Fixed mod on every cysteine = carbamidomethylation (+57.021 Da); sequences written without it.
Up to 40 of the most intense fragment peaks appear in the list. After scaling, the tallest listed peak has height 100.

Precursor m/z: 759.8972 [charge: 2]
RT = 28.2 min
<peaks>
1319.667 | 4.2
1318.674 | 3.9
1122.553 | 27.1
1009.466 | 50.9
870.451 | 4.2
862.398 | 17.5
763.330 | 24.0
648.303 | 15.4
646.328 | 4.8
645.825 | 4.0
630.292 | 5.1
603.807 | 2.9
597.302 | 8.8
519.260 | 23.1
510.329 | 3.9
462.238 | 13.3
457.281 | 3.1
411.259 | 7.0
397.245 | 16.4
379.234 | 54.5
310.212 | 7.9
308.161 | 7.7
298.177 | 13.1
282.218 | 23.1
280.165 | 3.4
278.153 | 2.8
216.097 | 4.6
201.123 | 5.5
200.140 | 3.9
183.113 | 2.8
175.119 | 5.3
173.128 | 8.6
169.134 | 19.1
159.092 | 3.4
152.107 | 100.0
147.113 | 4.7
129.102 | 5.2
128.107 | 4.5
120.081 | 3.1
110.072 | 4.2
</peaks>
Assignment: VTK[Crotonyl]IFVDEGPSMK
P(correct): 0.99
Close rivals: -
Modifications: crotonylation on K3
Chemical formula: C69H111N15O21S
Precursor error: -0.1 ppm
Bonds covered: 10 of 12
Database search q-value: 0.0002
Protein: Large ribosomal subunit protein uL22 (rplV, P61177)
Species: Escherichia coli
Labelled peaks: 120.081 -> imm(F), 129.102 -> y1-H2O, 147.113 -> y1, 173.128 -> a2, 183.113 -> b2-H2O, 201.123 -> b2, 278.153 -> y2, 280.165 -> int. TK[Crotonyl]-H2O, 282.218 -> int. K[Crotonyl]I-CO, 298.177 -> int. TK[Crotonyl], 310.212 -> int. K[Crotonyl]I, 379.234 -> b3-H2O, 397.245 -> b3, 411.259 -> int. TK[Crotonyl]I, 457.281 -> int. K[Crotonyl]IF, 462.238 -> y4, 510.329 -> b4, 519.260 -> y5, 630.292 -> y6-H2O, 648.303 -> y6, 763.330 -> y7, 862.398 -> y8, 1009.466 -> y9, 1122.553 -> y10, 1318.674 -> y11, 1319.667 -> y11 M+1

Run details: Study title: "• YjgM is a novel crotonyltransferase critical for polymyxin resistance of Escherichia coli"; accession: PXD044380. Organism of origin: Escherichia coli. The sample: material: whole-cell protein; genotype: wild type; extract: crotonyl-lysine peptide enrichment. Peptides were generated by digestion with trypsin. The spectra come from Q Exactive, and fragmentation was by HCD.